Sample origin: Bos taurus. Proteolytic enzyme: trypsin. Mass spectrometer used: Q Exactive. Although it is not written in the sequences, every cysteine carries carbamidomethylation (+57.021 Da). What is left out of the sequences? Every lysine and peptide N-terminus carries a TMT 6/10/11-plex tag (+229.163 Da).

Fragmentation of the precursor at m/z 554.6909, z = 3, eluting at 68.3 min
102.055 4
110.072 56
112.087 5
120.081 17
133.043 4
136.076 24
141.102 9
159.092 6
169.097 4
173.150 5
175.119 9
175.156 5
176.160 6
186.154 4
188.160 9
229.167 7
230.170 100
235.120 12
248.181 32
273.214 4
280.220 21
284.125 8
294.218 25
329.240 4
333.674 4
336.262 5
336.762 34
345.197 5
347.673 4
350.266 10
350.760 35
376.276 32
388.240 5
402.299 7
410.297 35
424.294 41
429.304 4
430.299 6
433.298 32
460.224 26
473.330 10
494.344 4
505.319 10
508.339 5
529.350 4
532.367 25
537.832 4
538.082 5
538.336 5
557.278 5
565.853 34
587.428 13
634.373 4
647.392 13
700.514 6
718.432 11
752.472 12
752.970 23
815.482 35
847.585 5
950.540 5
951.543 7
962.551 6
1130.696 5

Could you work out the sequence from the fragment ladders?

The uncharged mass of the precursor at m/z 554.6909 (3+) is 1661.051 Da.

y series, reading in from the C-terminus, initial value water plus a proton (19.018):
y1 376.276: +357.258 = K(+229.16)
y2 433.298: +57.022 = G
y3 532.367: +99.069 = V
y4 647.392: +115.025 = D
y5 718.432: +71.040 = A
y6 815.482: +97.050 = P
y7 962.551: +147.069 = F
Difference between MH+ and the last y ion: 699.51 = a gap that could be K(+229.16) + L/I, after taking off the terminal +229.16

b ions read from the N-terminal end; the starting point is a proton (1.007):
b1 587.428: +586.421 = K(+229.16) with the terminal +229.16
b2 700.514: +113.086 = L/I
b3 847.585: +147.071 = F
b(n) 1130.696: +283.111 = an unassigned stretch
From the final b ion to the full peptide (MH+, water subtracted): 513.35 = a gap that could be K(+229.16) + R

We match the spectrum to KIFPADVGK, calculated mass 1661.048 Da. The mass differences alone cannot distinguish L from I.

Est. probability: 0.99
Explained peaks: [(120.081, "Imm-F"), (230.170, "intact tag"), (284.125, "PAD internal"), (294.218, "b1^2+"), (350.760, "b2^2+"), (376.276, "y1"), (424.294, "b3^2+"), (433.298, "y2"), (508.339, "b5^2+"), (532.367, "y3"), (565.853, "b6^2+"), (587.428, "b1"), (647.392, "y4"), (700.514, "b2"), (718.432, "y5"), (815.482, "y6"), (847.585, "b3"), (962.551, "y7"), (1130.696, "b6")]